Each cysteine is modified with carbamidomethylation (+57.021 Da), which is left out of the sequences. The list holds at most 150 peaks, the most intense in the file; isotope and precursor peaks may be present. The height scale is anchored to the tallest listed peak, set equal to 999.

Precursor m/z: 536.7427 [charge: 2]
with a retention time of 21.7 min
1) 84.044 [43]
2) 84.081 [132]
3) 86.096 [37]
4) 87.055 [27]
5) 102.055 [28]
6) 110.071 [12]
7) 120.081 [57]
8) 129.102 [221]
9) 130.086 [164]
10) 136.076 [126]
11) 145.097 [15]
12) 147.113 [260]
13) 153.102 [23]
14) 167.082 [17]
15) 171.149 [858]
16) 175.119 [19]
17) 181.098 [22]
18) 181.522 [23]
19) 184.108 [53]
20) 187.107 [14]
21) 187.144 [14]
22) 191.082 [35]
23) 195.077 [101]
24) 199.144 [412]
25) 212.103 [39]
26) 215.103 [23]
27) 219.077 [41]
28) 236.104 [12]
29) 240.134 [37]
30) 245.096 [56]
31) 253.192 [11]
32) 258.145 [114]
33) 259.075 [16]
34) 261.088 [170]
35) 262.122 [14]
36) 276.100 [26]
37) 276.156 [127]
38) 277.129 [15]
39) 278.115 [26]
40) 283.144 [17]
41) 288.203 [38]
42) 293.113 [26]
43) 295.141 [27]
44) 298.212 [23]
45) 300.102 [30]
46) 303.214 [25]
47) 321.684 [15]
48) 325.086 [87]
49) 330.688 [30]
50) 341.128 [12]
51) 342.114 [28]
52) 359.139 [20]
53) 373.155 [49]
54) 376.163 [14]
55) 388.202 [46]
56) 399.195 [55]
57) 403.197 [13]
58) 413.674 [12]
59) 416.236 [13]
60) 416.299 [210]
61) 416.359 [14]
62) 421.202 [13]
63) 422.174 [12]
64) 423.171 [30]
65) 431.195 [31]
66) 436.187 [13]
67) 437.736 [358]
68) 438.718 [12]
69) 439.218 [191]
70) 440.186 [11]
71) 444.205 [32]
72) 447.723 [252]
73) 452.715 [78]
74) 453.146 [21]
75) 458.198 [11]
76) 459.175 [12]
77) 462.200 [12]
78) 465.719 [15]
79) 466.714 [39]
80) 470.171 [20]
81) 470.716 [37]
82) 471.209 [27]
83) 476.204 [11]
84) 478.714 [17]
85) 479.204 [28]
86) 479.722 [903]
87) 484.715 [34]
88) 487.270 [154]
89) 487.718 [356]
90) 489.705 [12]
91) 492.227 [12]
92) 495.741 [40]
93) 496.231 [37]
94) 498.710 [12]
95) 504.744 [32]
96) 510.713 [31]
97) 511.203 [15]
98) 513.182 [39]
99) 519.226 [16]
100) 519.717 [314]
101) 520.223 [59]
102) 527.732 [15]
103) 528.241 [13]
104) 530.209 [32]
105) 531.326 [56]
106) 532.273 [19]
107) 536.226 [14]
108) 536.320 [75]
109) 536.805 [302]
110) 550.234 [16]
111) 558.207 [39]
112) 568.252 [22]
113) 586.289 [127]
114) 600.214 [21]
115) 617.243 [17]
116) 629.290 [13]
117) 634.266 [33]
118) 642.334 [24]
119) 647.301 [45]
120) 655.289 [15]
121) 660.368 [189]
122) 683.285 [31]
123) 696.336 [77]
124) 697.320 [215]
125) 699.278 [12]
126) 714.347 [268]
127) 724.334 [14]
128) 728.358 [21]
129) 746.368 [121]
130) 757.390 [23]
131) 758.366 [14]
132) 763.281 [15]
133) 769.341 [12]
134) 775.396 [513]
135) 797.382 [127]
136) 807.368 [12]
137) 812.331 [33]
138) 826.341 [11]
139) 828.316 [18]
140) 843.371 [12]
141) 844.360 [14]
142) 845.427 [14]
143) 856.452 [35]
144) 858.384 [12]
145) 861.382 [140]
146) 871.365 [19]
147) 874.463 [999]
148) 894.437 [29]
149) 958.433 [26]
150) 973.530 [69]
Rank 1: NPM[Oxidation]QFYEK
Conf.: 0.99
Formula: C48H69N11O15S
Mass error: +1.2 ppm
Intensity explained: 38%
Protein match: ATP-dependent zinc metalloprotease FTSH 12 (KIW84_044279, A0A9D4XHG0)
Location: 496-503
Order taken from the database: none
What each peak is: 479.722: y7++, 714.347: y5, 147.113: y1, 447.723: y7-CH4SO++, 129.102: y1-H2O, 697.320: y5-NH3, 439.218: y3, 130.086: y1-NH3, 861.382: y6, 84.081: imm K-NH3, 586.289: y4, 276.156: y2, 797.382: y6-CH4SO, 136.076: imm Y, 258.145: y2-H2O, 195.077: b2-NH3, 696.336: y5-H2O, 520.223: PM[Oxidation]QF internal, 120.081: imm F, 399.195: y6-CH4SO++, 184.108: a2, 373.155: PM[Oxidation]Q internal, 84.044: imm E-H2O, 212.103: b2, 470.716: y7-H2O++, 812.331: PM[Oxidation]QFYE internal, 634.266: b5, 504.744: prec-CH4SO++, 431.195: y6++, 683.285: PM[Oxidation]QFY internal, 423.171: M[Oxidation]QF internal, 894.437: y7-CH4SO, 102.055: imm E, 342.114: b3-NH3, 295.141: b3-CH4SO, 471.209: y7-NH3++, 87.055: a1, 958.433: y7, 470.171: b4-NH3, 359.139: b3, 617.243: b5-NH3, 527.732: prec-H2O++, 844.360: y6-NH3, 341.128: b3-H2O, 843.371: y6-H2O
Apparently also in the isolation window: VVVDEDLRK (2+), giving 199.144: b2, 298.212: b3, 303.214: y2, 416.299: y3, 531.326: y4, 660.368: y5, 775.396: y6, 874.463: y7, 973.530: y8

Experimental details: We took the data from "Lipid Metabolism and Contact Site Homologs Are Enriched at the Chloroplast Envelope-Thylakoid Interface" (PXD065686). Organism(s): Lathyrus oleraceus. Protein digestion was performed with trypsin. Recorded on Orbitrap Eclipse.